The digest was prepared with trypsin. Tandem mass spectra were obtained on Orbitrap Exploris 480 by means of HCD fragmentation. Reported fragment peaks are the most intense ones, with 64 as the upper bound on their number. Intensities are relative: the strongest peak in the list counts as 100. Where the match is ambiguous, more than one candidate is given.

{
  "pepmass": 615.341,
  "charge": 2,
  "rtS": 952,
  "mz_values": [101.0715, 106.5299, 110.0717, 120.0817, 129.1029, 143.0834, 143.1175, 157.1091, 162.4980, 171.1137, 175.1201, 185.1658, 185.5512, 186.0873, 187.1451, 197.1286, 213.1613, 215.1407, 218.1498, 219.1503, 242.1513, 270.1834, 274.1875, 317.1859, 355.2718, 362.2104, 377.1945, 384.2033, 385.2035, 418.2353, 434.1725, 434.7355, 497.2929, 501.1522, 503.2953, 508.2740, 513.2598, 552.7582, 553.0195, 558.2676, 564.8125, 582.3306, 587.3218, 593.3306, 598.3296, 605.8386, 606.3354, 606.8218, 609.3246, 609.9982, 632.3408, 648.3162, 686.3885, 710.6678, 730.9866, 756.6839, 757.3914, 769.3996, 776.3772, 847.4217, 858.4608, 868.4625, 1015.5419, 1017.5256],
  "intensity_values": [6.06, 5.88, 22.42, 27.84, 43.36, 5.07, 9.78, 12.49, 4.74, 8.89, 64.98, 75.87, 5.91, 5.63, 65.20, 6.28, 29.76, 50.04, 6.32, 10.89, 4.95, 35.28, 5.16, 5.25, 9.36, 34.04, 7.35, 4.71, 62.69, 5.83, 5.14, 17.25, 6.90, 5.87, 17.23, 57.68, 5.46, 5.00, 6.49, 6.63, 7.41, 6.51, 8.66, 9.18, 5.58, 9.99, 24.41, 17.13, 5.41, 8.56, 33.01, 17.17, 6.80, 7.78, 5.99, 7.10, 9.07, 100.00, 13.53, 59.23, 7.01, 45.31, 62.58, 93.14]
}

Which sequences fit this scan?
TLFVHENTLR - 99%

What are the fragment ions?
769.3996 = y6 | 187.1451 = a2 | 175.1201 = y1 | 385.2035 = y6^2 | 1015.5419 = y8 | 508.2740 = y8^2 | 215.1407 = b2 | 868.4625 = y7 | 362.2104 = b3 | 632.3408 = y5 | 120.0817 = Imm-F | 606.3354 = precursor-H2O^2 | 110.0717 = Imm-H | 434.7355 = y7^2 | 503.2953 = y4 | 606.8218 = precursor-NH3^2 | 157.1091 = y1-H2O | 564.8125 = y9^2 | 497.2929 = LFVH internal | 197.1286 = b2-H2O | 598.3296 = b5 | 384.2033 = FVH internal
Likely also present: IVGIAQTEAEAK (2+), giving 213.1613 = b2 | 218.1498 = y2 | 270.1834 = b3 | 418.2353 = y4 | 847.4217 = y8 | 1017.5256 = y10